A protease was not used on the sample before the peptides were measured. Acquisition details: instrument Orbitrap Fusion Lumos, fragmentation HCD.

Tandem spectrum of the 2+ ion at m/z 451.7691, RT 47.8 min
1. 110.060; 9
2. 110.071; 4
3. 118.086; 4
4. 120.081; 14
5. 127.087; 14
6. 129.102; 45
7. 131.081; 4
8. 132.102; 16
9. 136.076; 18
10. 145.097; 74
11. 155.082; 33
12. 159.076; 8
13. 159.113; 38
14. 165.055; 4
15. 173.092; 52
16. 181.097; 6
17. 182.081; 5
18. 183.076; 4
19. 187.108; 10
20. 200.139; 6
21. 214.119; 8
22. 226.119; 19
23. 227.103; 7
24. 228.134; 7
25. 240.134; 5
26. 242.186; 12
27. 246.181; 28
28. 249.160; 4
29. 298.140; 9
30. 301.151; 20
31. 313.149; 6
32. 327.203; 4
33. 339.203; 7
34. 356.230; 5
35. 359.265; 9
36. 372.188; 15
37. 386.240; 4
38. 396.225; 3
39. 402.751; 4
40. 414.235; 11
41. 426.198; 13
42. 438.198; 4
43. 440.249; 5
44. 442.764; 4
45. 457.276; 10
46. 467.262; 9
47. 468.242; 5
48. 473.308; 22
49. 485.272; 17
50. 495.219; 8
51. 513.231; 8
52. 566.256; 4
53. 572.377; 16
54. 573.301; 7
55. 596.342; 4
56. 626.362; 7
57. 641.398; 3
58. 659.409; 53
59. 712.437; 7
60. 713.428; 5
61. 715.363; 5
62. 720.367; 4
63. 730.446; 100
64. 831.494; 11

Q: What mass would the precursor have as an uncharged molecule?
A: 901.524 Da, which is the difference m/z − 1.00728 multiplied by 2.

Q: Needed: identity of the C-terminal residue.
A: It is valine (V).

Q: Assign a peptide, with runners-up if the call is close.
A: ATASVNLKV
Match confidence: 0.99
Could also be: -

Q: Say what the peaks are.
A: 118.086 [y1]; 131.081 [int AS-CO]; 145.097 [a2]; 155.082 [b2-H2O]; 159.076 [int AS]; 159.113 [int SV-CO]; 173.092 [b2]; 187.108 [int SV]; 200.139 [int NL-CO]; 214.119 [int VN]; 226.119 [b3-H2O]; 228.134 [int NL]; 242.186 [int LK]; 246.181 [y2]; 301.151 [int SVN]; 313.149 [b4-H2O]; 327.203 [int VNL]; 356.230 [int NLK]; 359.265 [y3]; 372.188 [int ASVN]; 414.235 [int SVNL]; 442.764 [precursor-H2O++]; 473.308 [y4]; 572.377 [y5]; 641.398 [y6-H2O]; 659.409 [y6]; 712.437 [y7-H2O]; 730.446 [y7]; 831.494 [y8]